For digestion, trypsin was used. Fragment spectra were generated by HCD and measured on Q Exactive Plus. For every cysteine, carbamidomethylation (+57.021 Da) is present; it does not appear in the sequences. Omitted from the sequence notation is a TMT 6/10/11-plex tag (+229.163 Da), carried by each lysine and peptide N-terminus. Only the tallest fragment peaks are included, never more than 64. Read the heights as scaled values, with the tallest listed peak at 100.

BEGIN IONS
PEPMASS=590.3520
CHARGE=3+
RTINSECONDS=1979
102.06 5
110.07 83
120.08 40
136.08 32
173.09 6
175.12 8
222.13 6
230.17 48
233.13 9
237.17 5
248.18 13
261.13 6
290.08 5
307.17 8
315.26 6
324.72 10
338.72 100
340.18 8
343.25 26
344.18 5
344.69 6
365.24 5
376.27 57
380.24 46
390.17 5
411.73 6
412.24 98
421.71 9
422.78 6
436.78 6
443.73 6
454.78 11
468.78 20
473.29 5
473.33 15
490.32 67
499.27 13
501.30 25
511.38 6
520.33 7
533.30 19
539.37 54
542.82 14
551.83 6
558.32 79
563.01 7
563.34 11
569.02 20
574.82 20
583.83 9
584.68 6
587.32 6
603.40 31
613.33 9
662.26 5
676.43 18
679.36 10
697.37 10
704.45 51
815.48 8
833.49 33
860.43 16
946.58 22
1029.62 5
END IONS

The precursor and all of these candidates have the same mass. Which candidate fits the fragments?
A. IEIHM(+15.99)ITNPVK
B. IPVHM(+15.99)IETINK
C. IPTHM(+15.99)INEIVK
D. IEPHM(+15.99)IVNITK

Option B: IPVHM(+15.99)IETINK.

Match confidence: confident, 99%
Peak identities: 338.72 -> b4^2+; 412.24 -> b5^2+; 110.07 -> imm H; 490.32 -> y2; 376.27 -> y1; 539.37 -> b3; 704.45 -> y4; 230.17 -> whole tag; 833.49 -> y5; 603.40 -> y3; 343.25 -> b1; 946.58 -> y6; 574.82 -> b8-H2O^2+; 468.78 -> b6^2+; 569.02 -> precursor-CH4SO^3+; 533.30 -> b7^2+; 676.43 -> b4; 233.13 -> int M(+15.99)I-CO; 583.83 -> b8^2+; 815.48 -> y5-H2O; 511.38 -> a3; 315.26 -> a1; 261.13 -> int M(+15.99)I; 1029.62 -> y7-CH4SO; 102.06 -> imm E; 390.17 -> int M(+15.99)IE; 473.29 -> y2-NH3